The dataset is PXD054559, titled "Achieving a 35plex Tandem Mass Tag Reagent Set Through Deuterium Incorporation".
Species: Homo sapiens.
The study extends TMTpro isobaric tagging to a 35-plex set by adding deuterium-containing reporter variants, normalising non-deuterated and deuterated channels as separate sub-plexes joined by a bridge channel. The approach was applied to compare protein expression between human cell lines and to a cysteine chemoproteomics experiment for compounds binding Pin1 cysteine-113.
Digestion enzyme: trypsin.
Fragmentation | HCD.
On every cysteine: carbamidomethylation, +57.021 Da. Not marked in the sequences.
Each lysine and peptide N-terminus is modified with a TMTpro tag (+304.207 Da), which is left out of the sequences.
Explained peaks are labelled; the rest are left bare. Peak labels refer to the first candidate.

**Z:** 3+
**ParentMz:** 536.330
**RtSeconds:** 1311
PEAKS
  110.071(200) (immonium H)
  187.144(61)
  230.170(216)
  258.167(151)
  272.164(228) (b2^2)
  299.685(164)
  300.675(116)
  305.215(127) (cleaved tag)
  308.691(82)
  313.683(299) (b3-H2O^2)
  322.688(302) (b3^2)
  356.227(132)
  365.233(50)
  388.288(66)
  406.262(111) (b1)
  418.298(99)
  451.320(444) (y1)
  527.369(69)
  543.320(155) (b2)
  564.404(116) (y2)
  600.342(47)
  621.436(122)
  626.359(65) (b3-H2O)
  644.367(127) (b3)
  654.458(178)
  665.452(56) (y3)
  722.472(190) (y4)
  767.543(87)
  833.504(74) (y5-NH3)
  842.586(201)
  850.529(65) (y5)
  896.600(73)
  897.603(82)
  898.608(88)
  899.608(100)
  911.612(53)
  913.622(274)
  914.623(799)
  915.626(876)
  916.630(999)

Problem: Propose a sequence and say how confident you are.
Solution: THTIQGTIK, firm, 99%

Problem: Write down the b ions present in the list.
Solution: b1, b2 and b3.

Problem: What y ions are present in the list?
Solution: y1, y2, y3, y4 and y5.

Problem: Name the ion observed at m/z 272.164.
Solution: m/z 272.164 is due to b2^2, that is, the first 2 residues (TH), charge 2+.

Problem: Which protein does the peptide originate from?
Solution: Kinesin-like protein KIF20A (KIF20A, O95235), residues 167 to 175.